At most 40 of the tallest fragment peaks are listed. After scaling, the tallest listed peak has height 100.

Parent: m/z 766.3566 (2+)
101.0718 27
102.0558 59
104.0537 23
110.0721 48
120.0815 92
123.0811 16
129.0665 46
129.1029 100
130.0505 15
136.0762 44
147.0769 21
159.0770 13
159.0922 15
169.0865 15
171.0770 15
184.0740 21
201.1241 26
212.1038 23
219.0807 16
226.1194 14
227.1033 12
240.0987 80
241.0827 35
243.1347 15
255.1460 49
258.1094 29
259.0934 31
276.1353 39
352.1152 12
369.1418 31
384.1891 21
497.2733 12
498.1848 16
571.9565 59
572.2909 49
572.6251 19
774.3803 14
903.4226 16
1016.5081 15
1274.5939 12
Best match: EQEELENYIEHV
Confidence in the match: 0.99
Mods: none | Chemical formula: C66H98N16O26 | Calculated mass: 1530.6838 Da | Mass error: +9.7 ppm | Cleavages seen: 7 of 11 | Order taken from the database: E1-Q2, N7-Y8, H11-V12
Interpreted peaks: 255.1460 y2 | 384.1891 y3 | 497.2733 y4 | 774.3803 y6 | 903.4226 y7 | 1016.5081 y8 | 1274.5939 y10 | 258.1094 b2 | 240.0987 b2-H2O | 241.0827 b2-NH3 | 369.1418 b3-H2O | 498.1848 b4-H2O | 102.0558 a1 | 101.0718 imm Q | 110.0721 imm H | 136.0762 imm Y

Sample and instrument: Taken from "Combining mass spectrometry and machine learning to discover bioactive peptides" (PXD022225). Source organism: Mus musculus. The sample: material: brain; strain: C57BL/KS; genotype: Lepr db/+; health: lean control; time: age 15 weeks. The workflow contained no protease digestion step. Fragmented by HCD.